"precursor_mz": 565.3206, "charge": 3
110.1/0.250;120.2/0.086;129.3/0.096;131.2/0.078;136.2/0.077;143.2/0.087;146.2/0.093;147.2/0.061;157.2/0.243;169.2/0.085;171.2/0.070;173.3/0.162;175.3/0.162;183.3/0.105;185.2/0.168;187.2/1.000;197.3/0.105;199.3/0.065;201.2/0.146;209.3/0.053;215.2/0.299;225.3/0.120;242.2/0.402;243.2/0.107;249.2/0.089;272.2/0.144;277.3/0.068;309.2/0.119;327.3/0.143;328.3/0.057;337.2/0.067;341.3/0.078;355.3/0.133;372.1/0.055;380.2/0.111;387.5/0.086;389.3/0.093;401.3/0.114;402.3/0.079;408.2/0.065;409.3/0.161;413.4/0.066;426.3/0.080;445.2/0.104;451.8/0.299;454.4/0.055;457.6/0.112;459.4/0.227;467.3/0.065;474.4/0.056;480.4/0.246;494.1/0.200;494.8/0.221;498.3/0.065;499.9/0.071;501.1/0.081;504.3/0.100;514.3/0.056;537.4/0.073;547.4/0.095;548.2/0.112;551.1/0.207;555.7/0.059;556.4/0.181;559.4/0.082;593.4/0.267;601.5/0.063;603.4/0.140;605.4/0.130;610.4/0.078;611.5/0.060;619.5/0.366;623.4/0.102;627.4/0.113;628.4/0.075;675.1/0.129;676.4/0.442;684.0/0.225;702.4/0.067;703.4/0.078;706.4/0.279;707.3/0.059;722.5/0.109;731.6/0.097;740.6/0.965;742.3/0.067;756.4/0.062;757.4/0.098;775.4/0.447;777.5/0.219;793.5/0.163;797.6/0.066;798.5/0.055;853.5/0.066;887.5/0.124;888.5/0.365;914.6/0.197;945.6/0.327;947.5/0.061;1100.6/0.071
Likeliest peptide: TILEHSVHALLAHPR
Confidence: 99%
PTMs: none; Elemental formula: C76H124N24O20; Error: -1.4 ppm; Bond coverage: 13 of 14; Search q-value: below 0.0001; Neutral mass: 1692.940 Da; Order not fixed by the main ion series: T1-I2
Assignments: 175.3 y1; 272.2 y2; 409.3 y3; 480.4 y4; 593.4 y5; 706.4 y6; 777.5 y7; 389.3 y7++; 914.6 y8; 1100.6 y10; 551.1 y10++; 619.5 y11++; 684.0 y12++; 740.6 y13++; 215.2 b2; 328.3 b3; 341.3 b6++; 459.4 b8++; 494.8 b9++; 157.2 y1-H2O; 610.4 y11-H2O++; 187.2 a2; 559.4 precursor-H2O+++; 110.1 immonium H; 707.3 y6 isotope

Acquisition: The sample was obtained from Salmonella phage SPN3US. The sample: material: cells; medium: M9CA medium with glucose. The enzyme used for digestion was trypsin. Analysis was carried out on Orbitrap Fusion Lumos. Fragment m/z values are accurate only to about 0.5.